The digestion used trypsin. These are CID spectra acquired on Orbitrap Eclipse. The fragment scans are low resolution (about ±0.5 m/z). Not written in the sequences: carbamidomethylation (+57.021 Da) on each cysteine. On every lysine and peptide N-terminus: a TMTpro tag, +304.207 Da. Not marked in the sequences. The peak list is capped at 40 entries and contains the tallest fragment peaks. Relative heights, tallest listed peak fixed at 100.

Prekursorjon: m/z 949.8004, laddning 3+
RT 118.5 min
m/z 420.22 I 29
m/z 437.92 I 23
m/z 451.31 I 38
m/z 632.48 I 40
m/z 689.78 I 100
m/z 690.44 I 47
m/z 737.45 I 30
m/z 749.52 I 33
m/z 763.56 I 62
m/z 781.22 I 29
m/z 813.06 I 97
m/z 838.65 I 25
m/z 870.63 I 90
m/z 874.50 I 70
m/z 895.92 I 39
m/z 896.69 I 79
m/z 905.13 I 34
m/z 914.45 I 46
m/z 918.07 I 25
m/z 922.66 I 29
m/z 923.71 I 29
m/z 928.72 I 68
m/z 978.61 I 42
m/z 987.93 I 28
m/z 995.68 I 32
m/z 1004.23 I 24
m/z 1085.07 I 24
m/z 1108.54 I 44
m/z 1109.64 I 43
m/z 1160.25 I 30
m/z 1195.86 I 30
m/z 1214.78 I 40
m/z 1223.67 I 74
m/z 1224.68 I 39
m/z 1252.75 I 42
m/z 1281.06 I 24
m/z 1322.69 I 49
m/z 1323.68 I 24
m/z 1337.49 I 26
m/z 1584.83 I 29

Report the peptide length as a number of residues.
Length: 22 residues.

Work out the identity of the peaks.
420.22 -> b1 | 437.92 -> b5++ or y8++ | 632.48 -> b8++ | 689.78 -> b9++ | 737.45 -> b4 | 763.56 -> b10++ | 813.06 -> b11++ | 870.63 -> b12++ | 874.50 -> y8 or b5 | 905.13 -> b13-H2O++ or y16-H2O++ | 978.61 -> b14-H2O++ or y17-H2O++ | 987.93 -> y17++ or b14++ | 1108.54 -> y10 | 1160.25 -> b17++ | 1195.86 -> b18++ | 1214.78 -> y21++ | 1223.67 -> y11 | 1224.68 -> y11 13C | 1281.06 -> b20++ | 1322.69 -> y12 | 1323.68 -> y12 13C | 1337.49 -> b21++ | 1584.83 -> y14

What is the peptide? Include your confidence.
DFGLHM[Oxidation]LEDFVDSFTEDALGLR (confidence 99%)

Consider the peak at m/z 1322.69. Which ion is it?
mz=1322.69; ion=y12; description=the last 12 residues (VDSFTEDALGLR), charge 1+

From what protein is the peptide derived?
Soluble lamin-associated protein of 75 kDa (FAM169A, Q9Y6X4), residues 193 to 214.